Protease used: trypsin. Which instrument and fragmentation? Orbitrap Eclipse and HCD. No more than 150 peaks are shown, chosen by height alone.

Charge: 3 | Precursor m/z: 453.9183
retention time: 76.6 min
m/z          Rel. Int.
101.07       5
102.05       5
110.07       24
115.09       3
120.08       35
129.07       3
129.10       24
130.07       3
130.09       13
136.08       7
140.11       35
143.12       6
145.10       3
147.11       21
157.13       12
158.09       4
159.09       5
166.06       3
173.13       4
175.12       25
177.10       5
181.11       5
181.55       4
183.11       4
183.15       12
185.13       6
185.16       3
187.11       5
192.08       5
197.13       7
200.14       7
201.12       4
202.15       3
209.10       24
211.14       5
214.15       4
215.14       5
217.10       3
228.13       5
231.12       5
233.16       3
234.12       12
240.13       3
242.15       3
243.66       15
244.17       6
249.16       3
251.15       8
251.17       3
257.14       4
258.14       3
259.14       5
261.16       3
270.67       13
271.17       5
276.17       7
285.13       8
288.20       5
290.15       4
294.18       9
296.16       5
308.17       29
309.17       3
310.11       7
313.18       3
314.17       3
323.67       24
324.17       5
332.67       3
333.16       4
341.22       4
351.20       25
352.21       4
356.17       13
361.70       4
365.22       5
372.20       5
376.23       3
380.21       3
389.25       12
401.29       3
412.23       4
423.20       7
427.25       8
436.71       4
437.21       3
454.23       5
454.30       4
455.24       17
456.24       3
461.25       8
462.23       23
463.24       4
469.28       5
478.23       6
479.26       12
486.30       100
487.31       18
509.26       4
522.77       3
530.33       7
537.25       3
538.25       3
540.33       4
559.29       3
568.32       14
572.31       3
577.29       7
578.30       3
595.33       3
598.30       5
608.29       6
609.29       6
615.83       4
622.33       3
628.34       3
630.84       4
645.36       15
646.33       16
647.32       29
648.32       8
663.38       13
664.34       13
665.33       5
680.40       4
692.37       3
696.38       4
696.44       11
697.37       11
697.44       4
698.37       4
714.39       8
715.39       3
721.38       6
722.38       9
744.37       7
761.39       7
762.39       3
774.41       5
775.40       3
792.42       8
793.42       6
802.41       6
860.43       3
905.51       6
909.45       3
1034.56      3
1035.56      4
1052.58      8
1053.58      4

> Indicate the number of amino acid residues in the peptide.
A total of 11 residues.

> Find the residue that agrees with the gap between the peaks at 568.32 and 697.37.
The two peaks differ by 129.05; this matches glutamate (E), residue mass 129.04.

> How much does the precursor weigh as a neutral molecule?
1358.733 Da [(m/z − 1.00728) × 3].

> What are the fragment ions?
147.11 y1 +K, 294.18 y2 +F, 351.20 y3 +G, 479.26 y4 +Q, 240.13 y4++, 663.38 y5 +K[+56.0262], 792.42 y6 +E, 905.51 y7 +L, 1052.58 y8 +F, 595.33 y9++ +H, 630.84 y10++ +A, 308.17 b3 +VAH, 568.32 b5 +FL, 697.37 b6 +E, 129.10 y1-H2O, 130.09 y1-NH3, 461.25 y4-H2O, 462.23 y4-NH3, 774.41 y6-H2O, 775.40 y6-NH3, 1034.56 y8-H2O, 143.12 a2, 540.33 a5, 333.16 int(QGF), 356.17 int(AHF), 101.07 Q immonium, 102.05 E immonium, 110.07 H immonium, 120.08 F immonium, 309.17 b3 isotope, 352.21 y3 isotope, 463.24 y4-NH3 isotope, 698.37 b6 isotope, 1035.56 y8-H2O isotope, 1053.58 y8 isotope

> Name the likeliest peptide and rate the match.
VAHFLEK[+56.0262]QGFK
Reliability: 90%

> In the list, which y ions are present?
y1, y2, y3, y4, y5, y6, y7, y8, y9 and y10.

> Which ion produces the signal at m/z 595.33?
The ion y9++ accounts for m/z 595.33: the last 9 residues (HFLEKQGFK), charge 2+.

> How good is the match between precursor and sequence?
Calculated m/z: 453.9188; error: -1.2 ppm.